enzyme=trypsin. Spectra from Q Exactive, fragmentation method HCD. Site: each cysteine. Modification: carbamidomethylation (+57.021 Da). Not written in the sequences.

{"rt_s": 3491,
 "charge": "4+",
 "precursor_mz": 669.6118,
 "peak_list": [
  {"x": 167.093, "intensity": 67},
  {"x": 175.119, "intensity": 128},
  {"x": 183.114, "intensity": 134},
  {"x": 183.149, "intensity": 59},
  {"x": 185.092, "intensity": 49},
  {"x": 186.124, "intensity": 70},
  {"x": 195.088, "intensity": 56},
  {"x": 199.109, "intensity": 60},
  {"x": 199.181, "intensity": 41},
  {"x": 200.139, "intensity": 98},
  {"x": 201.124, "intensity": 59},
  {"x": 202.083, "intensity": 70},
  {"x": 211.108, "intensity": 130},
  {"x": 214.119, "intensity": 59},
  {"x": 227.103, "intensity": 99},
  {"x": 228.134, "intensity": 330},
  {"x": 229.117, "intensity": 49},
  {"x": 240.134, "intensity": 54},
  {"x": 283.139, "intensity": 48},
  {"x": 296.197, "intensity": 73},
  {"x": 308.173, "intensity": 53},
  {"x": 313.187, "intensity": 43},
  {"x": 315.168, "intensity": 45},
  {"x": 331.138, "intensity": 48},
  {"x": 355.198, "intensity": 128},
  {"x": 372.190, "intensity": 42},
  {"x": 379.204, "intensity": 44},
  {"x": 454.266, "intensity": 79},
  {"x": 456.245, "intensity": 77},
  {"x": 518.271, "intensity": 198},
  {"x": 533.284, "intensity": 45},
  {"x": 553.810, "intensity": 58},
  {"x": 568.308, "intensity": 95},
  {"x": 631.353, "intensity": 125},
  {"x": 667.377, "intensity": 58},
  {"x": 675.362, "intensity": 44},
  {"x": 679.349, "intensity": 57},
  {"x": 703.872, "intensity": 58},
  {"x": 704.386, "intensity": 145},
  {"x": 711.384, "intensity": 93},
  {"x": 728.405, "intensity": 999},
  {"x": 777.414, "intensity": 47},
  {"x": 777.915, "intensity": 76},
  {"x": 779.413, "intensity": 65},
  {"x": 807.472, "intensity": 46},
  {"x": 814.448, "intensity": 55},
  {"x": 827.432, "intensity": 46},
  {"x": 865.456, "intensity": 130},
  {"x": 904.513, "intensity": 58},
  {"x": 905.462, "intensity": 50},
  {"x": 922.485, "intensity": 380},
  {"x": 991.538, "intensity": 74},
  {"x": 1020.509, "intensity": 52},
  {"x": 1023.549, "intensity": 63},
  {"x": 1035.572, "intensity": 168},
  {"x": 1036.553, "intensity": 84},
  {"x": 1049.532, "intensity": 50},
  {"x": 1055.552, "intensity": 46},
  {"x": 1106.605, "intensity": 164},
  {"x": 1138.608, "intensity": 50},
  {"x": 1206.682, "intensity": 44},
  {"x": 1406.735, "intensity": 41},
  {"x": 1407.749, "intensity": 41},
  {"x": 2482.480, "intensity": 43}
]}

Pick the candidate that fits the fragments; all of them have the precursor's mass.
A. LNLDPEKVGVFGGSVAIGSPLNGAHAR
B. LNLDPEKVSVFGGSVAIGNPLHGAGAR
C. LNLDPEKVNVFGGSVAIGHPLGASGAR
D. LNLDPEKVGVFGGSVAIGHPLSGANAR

Candidate C.

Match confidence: 99%
Annotation:
175.119,y1 +R
518.271,y6
631.353,y7 +L
728.405,y8 +P
865.456,y9 +H
922.485,y10 +G
1035.572,y11 +I
1106.605,y12 +A
553.810,y12(2+)
675.362,y15(2+) +GSV
1406.735,y16 +G
703.872,y16(2+)
777.414,y17(2+) +F
228.134,b2 +LN
456.245,b4 +LD
1023.549,b9
711.384,y8-NH3
905.462,y10-NH3
211.108,b2-NH3
200.139,a2
167.093,internal-GH-CO
186.124,internal-VN-CO
195.088,internal-GH
199.109,internal-PE-CO
201.124,internal-LD-CO
202.083,internal-GGS
214.119,internal-VN
227.103,internal-PE
229.117,internal-LD
308.173,internal-IGH
313.187,internal-VNV
315.168,internal-GSVA
355.198,internal-PEK
454.266,internal-PEKV
568.308,internal-PEKVN
667.377,internal-PEKVNV
777.915,y17(2+) isotope
1407.749,y16 isotope